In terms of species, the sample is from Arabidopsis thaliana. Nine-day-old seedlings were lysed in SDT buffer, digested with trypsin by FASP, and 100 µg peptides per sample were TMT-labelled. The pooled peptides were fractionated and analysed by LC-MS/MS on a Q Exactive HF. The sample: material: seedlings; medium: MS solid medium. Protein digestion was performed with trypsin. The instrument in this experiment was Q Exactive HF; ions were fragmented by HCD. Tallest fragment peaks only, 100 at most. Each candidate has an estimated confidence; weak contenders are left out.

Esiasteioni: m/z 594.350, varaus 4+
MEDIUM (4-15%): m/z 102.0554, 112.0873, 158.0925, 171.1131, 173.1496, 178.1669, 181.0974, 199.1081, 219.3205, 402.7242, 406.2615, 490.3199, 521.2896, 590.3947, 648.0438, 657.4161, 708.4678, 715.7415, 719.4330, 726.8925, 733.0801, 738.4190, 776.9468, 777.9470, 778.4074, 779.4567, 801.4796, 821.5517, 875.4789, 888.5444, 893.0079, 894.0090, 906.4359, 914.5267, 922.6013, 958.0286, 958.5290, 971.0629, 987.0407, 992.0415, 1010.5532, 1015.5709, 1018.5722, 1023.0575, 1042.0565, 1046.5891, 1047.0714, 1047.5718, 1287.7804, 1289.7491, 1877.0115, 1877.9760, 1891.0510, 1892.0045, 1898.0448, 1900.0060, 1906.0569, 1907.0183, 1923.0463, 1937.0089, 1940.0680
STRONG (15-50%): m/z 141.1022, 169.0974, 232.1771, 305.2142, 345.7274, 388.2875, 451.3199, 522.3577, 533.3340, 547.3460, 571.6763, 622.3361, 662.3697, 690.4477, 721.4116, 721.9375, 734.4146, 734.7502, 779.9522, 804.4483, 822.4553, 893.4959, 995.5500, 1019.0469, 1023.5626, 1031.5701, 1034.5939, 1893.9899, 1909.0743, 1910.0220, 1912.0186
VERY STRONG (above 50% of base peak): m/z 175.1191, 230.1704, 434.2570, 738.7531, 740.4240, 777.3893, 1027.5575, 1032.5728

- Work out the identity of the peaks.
  y1 = 175.1191, y3 = 708.4678, y4 = 821.5517, y5 = 922.6013, y7(3+) = 490.3199, y8(3+) = 533.3340, y9(3+) = 571.6763, y10(2+) = 914.5267, y11(2+) = 971.0629, b1 = 434.2570, b2 = 547.3460, b3 = 662.3697, b4 = 777.3893, b5 = 906.4359, b7(2+) = 726.8925, y1-NH3 = 158.0925, y2-NH3 = 590.3947, b10-H2O(2+) = 875.4789, a1 = 406.2615, imm(E) = 102.0554, imm(R-NH3) = 112.0873, tag ion = 305.2142

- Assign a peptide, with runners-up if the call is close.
  [+304.2071]-EIDDENK[+304.2071]TLTK[+304.2071]R
Confidence: confident
Lower-ranked matches: none